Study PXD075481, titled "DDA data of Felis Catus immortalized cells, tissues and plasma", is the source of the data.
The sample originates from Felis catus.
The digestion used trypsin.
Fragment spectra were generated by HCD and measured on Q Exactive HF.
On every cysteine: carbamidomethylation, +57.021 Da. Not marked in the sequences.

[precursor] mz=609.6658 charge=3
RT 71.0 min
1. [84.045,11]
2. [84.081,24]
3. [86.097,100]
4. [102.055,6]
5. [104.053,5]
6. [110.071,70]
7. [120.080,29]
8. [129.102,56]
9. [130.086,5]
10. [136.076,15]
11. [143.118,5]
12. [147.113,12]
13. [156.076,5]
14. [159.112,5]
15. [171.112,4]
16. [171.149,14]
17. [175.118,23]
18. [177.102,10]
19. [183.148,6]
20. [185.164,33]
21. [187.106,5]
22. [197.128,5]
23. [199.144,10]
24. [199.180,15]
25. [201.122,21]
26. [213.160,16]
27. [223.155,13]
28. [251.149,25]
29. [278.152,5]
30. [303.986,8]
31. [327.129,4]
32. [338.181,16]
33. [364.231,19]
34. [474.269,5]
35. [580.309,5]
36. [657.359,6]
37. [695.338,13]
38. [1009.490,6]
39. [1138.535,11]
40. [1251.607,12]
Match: VLLLHLEEGKDLEYR
P(correct): 99%
Also possible: nothing close
Chemical formula: C83H135N21O25
Monoisotopic mass: 1825.9938 Da
Mass error: -10.0 ppm
Backbone bonds with an ion: 8 of 14
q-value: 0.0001
Species: Felis catus
Ions assigned:
* 86.097 = immonium L/I
* 110.071 = immonium H
* 185.164 = a2
* 251.149 = LH internal
* 84.081 = immonium K-NH3
* 175.118 = y1
* 364.231 = LLH internal
* 338.181 = y2
* 213.160 = b2
* 136.076 = immonium Y
* 223.155 = LH-CO internal
* 695.338 = y5
* 1251.607 = y10
* 1138.535 = y9
* 84.045 = immonium E-H2O
* 1009.490 = y8
* 102.055 = immonium E
* 580.309 = y4